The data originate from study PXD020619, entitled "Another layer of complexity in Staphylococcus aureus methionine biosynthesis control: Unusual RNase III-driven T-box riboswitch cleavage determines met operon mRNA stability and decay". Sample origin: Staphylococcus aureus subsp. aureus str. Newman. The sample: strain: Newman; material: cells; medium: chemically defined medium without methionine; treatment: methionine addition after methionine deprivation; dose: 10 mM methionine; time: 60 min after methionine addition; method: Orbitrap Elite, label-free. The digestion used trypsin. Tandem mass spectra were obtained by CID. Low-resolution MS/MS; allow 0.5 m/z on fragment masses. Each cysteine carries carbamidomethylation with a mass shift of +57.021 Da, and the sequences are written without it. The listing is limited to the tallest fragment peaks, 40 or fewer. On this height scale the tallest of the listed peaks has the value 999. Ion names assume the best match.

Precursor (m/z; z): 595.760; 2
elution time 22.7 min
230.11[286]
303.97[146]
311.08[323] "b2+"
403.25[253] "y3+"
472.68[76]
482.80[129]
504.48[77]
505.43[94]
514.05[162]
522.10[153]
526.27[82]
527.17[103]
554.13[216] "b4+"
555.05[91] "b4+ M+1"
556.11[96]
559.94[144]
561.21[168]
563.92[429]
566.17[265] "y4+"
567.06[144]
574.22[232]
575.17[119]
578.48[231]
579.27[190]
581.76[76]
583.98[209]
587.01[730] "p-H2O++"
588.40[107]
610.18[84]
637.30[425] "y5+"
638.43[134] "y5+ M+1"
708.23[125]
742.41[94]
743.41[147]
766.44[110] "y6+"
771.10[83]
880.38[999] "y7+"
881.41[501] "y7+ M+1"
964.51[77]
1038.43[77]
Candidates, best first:
#1 YM(ox)NEAYVER (prob. 99%)
Molecular formula: C51H75N13O18S; Intensity explained: 49%; Backbone bonds with an ion: 5 of 8; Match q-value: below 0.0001; Source protein: Aminotransferase (NWMN_0919, A0A0H3K7A7); Observed mass: 1189.505 Da; Order not fixed by the main ion series: Y1-M2, V7-R9